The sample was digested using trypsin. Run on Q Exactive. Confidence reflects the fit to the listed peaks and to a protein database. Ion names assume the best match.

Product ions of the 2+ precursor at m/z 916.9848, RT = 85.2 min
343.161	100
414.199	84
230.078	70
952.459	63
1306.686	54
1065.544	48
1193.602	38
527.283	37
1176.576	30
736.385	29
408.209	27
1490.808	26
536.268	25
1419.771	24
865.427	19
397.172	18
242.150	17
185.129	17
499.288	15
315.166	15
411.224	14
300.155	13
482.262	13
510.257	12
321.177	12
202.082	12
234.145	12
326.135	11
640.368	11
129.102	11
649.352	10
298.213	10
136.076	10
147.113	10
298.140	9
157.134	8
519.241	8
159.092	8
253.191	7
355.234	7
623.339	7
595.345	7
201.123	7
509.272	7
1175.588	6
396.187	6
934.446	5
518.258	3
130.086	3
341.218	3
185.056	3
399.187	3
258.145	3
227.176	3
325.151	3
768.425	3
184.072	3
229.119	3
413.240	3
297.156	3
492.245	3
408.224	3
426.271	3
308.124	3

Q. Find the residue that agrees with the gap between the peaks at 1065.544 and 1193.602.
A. The interval measures 128.058 and matches glutamine (Q), residue mass 128.059.

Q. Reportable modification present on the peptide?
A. Modifications to report: none.

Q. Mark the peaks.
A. 147.113: y(1), 234.145: y(2), 321.177: y(3), 408.209: y(4), 536.268: y(5), 649.352: y(6), 736.385: y(7), 865.427: y(8), 952.459: y(9), 1065.544: y(10), 1193.602: y(11), 1306.686: y(12), 1419.771: y(13), 1490.808: y(14), 230.078: b(2), 343.161: b(3), 414.199: b(4), 527.283: b(5), 640.368: b(6), 768.425: b(7), 129.102: y(1)-H2O, 130.086: y(1)-NH3, 518.258: y(5)-H2O, 519.241: y(5)-NH3, 934.446: y(9)-H2O, 1175.588: y(11)-H2O, 1176.576: y(11)-NH3, 325.151: b(3)-H2O, 326.135: b(3)-NH3, 396.187: b(4)-H2O, 397.172: b(4)-NH3, 509.272: b(5)-H2O, 510.257: b(5)-NH3, 623.339: b(6)-NH3, 202.082: a(2), 315.166: a(3), 499.288: a(5), 157.134: internal IA-CO, 185.129: internal IA, 201.123: internal LS, 227.176: internal LL, 229.119: internal DI, 242.150: internal LQ, 298.213: internal IAL, 300.155: internal DIA, 355.234: internal LLQ, 413.240: internal DIAL, 426.271: internal ALLQ

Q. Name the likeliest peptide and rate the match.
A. NDIALLQLSESIQSSSK (secure)

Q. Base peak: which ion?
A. At m/z 343.161 the ion is b(3), which denotes the first 3 residues (NDI), charge 1+.

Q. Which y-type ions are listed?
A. y1, y2, y3, y4, y5, y6, y7, y8, y9, y10, y11, y12, y13 and y14.

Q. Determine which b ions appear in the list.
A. b2, b3, b4, b5, b6 and b7.